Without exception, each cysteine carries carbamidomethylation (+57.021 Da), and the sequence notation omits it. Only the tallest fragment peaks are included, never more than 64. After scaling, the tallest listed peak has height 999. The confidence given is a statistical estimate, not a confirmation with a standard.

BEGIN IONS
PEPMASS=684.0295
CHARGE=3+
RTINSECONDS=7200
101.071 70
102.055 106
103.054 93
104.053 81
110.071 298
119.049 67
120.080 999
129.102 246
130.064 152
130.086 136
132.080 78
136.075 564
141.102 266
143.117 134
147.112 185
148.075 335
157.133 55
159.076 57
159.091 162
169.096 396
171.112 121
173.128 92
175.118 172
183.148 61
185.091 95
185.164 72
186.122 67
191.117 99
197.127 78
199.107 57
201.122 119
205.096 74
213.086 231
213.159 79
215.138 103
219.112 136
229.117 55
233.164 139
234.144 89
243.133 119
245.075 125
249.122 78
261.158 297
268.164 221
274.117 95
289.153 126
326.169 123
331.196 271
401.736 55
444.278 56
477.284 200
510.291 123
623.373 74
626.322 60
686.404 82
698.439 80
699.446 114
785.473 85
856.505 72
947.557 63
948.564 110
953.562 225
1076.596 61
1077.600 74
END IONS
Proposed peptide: FAVDEYTASIPAVLEIPSK
Conf.: almost certain
Modifications: none
Elemental formula: C95H148N20O30
Error: -0.2 ppm
Matched intensity: 42%
Bond coverage: 9 of 18
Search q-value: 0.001
Organism: Brugia malayi
Neutral mass: 2049.067 Da
Stretches of unproven order: F1-A2, V3-I10, L14-E15
What each peak is:
102.055 → Imm-E
120.080 → Imm-F
129.102 → y1-18
130.086 → y1-17
136.075 → Imm-Y
147.112 → y1
191.117 → a2
219.112 → b2
234.144 → y2
268.164 → internal PAV
331.196 → y3
444.278 → y4
477.284 → y9^2
510.291 → internal PAVLE
623.373 → internal PAVLEI
686.404 → y6
785.473 → y7
856.505 → y8
953.562 → y9

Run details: The sample comes from Brugia malayi. Conditions of this sample: material: microfilariae; time: microfilariae; treatment: PNGase F deglycosylation in 18O water; extract: total tryptic peptides (no enrichment). The proteins were cleaved with trypsin. MS2 spectra: HCD, acquired on Q Exactive.